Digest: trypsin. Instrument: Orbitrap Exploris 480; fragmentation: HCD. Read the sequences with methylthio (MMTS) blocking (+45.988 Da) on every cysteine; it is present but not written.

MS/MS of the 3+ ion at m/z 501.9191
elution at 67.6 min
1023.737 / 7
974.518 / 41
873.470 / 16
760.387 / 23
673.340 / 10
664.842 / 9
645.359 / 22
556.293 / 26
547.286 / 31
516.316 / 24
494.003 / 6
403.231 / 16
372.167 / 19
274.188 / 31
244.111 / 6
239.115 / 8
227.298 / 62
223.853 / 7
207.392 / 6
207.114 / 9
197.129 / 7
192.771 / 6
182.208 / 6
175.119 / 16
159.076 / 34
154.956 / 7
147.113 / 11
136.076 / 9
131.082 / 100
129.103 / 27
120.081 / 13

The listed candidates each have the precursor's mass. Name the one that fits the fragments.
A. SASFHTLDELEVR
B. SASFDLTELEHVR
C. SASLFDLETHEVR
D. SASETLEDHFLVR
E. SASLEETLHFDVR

(A)
Totals of matched b and y ions: 11 for A, 5 for B, 5 for C, 4 for D and 4 for E.

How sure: 99%
Labelled peaks: 175.12 (y1), 274.19 (y2), 403.23 (y3), 516.32 (y4), 645.36 (y5), 760.39 (y6), 873.47 (y7), 974.52 (y8), 556.29 (y9^2+), 673.34 (y11^2+), 159.08 (b2), 547.29 (y9-H2O^2+), 131.08 (a2), 239.12 (int(HT)), 372.17 (int(SFH)), 120.08 (F immonium)